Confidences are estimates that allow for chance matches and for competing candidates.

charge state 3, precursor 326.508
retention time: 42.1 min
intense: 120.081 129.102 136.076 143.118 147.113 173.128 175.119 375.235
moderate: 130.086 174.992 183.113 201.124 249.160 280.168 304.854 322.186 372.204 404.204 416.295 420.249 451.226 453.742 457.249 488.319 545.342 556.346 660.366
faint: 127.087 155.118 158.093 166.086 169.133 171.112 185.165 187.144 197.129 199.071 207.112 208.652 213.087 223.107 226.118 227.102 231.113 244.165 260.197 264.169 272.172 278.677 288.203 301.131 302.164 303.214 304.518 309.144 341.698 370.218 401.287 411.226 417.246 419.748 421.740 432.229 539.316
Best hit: AVM[+15.9949]DELKR
Probability correct: 0.99
Modifications: oxidation on M3; Formula: C40H72N12O14S; Explained intensity: 24%; Bond coverage: 7 of 7; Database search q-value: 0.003; Neutral mass: 976.502 Da; Residues the ladder does not order: none
Explained peaks: 175.119 -> y1, 303.214 -> y2, 416.295 -> y3, 208.652 -> y3++, 545.342 -> y4, 660.366 -> y5, 404.204 -> y6++, 453.742 -> y7++, 171.112 -> b2, 158.093 -> y1-NH3, 264.169 -> y4-H2O++, 372.204 -> y6-CH4SO++, 421.740 -> y7-CH4SO++, 143.118 -> a2

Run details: Taxon: Stylophora pistillata. The study asks how two pocilloporid corals, Stylophora pistillata and Pocillopora damicornis, adjust their proteomes to ocean acidification. Colonies were kept for about two months in seawater at control (~480 ppm), moderate (~940 ppm) or high (~2800 ppm) pCO2, and whole-body tissue was analysed by label-free quantitative proteomics with three or more replicates per species and treatment. Proteins were proteolysed with trypsin. Fragmentation type: HCD.